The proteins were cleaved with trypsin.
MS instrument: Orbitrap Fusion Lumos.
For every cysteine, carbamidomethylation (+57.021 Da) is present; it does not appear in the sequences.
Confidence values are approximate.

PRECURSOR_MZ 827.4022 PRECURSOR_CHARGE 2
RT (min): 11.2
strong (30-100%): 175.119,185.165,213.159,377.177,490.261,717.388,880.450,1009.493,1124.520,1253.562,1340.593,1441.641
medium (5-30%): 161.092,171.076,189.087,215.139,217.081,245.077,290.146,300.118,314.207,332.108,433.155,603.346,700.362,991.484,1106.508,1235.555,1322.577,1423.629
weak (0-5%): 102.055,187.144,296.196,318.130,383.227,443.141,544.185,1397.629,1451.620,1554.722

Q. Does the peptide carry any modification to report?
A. None to report.

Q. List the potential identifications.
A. VLTSEDEYNLLSDR
Probability: 99%

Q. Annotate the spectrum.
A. y12 (1441.641), a2 (185.165), y9 (1124.520), y11 (1340.593), y7 (880.450), b2 (213.159), y8 (1009.493), y3 (377.177), y10 (1253.562), y6 (717.388), y1 (175.119), y4 (490.261), y5 (603.346), y10-H2O (1235.555), b3 (314.207), internal-TS (189.087), y12-H2O (1423.629), y8-H2O (991.484), internal-TS-H2O (171.076), internal-TS-CO (161.092), internal-TSE-H2O (300.118), internal-LT (215.139), y11-H2O (1322.577), y2 (290.146), internal-TSED (433.155), y9-H2O (1106.508), internal-SE (217.081), internal-SED (332.108), internal-ED (245.077), y6-NH3 (700.362), internal-LT-CO (187.144), b4-H2O (383.227), y13 (1554.722), b3-H2O (296.196), imm(E) (102.055), internal-TSE (318.130)

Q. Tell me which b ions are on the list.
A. b2 and b3.

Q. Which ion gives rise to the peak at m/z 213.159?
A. That's b2 at m/z 213.159, in other words the first 2 residues (VL), charge 1+.